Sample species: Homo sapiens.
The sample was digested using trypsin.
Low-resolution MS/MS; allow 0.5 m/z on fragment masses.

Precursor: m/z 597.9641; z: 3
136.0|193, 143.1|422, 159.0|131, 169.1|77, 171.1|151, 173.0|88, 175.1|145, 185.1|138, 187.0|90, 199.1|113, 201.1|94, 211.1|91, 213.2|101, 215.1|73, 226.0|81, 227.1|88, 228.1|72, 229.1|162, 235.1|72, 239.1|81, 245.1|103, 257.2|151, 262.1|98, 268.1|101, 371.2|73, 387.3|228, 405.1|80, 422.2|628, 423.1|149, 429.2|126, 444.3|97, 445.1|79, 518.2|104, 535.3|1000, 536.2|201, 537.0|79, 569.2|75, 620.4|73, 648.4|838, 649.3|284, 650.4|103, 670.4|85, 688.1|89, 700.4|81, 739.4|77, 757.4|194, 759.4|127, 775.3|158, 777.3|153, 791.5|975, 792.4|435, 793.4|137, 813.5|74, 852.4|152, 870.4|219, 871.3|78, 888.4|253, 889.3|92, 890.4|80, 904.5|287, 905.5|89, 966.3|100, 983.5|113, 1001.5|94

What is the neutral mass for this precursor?
1790.870 Da = 3 × (m/z − 1.00728).

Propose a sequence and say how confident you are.
GLGTDEDSLIE[Methyl]IIC[Carbamidomethyl]SR
Reliability: high

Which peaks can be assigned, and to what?
a(2) 143.1; b(2) 171.1; y(1) 175.1; y(2) 262.1; y(3)-NH3 405.1; y(3) 422.2; y(3) iso1 423.1; b(5) 444.3; y(4)-NH3 518.2; y(4) 535.3; y(4) iso1 536.2; b(12)-H2O++ 620.4; y(5) 648.4; y(5) iso1 649.3; b(7)-H2O 670.4; b(8) 775.3; y(6) 791.5; y(6) iso1 792.4; b(9)-H2O 870.4; b(9)-H2O iso1 871.3; b(9) 888.4; b(9) iso1 889.3; y(7) 904.5; y(7) iso1 905.5; b(10)-H2O 983.5; b(10) 1001.5

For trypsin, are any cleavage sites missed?
None present.